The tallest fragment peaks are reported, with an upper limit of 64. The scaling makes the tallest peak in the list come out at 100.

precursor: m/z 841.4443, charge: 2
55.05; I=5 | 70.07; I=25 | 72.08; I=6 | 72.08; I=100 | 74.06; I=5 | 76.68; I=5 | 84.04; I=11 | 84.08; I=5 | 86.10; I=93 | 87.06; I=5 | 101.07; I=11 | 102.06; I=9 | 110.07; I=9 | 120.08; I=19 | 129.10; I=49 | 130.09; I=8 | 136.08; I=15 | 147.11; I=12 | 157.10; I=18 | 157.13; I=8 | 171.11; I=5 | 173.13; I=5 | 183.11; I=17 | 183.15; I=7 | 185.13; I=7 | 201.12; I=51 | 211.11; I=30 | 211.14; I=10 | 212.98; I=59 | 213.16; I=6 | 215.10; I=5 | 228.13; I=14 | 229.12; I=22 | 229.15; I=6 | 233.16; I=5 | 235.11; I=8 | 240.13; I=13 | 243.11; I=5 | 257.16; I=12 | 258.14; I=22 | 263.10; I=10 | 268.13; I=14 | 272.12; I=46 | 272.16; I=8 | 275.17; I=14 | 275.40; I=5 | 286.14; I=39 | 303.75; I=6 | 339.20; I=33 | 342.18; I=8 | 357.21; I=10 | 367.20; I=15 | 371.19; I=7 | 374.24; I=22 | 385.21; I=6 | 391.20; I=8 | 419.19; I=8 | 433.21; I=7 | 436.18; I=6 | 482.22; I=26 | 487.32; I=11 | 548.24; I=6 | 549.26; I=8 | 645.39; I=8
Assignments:
147.11: y1+ +K
275.17: y2+ +Q
374.24: y3+ +V
487.32: y4+ +L
645.39: y6+ +SA
229.12: b2+ +EV
286.14: b3+ +G
385.21: b4+ +V
129.10: y1-H2O+
130.09: y1-NH3+
257.16: y2-H2O+
357.21: y3-NH3+
211.11: b2-H2O+
268.13: b3-H2O+
367.20: b4-H2O+
482.22: b5-H2O+
102.06: a1+
201.12: a2+
258.14: a3+
157.10: internal-VG
157.13: internal-AL-CO
171.11: internal-IG
185.13: internal-AL
213.16: internal-LV
215.10: internal-VD
228.13: internal-VQ
235.11: internal-DF-CO
263.10: internal-DF
272.12: internal-GVD
371.19: internal-VGVD
391.20: internal-IGGY
433.21: internal-DFIG
72.08: imm. V
84.04: imm. E-H2O
84.08: imm. K-NH3
86.10: imm. L/I
101.07: imm. Q
120.08: imm. F
136.08: imm. Y
Best candidate: EVGVDFIGGYSALVQK
Match probability: 99%
Molecular formula: C77H120N18O24
Calculated monoisotopic mass: 1680.8723 Da
Measured neutral mass: 1680.874 Da

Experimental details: Source species: Fructobacillus tropaeoli. The sample: strain: CRL 2034; material: cell-free extract; medium: MRSf; time: 24 h growth; extract: size-exclusion chromatography selenium peak fraction, trypsin digest. The peptides result from digestion with trypsin. The spectra come from Q Exactive HF, and fragmentation was by HCD.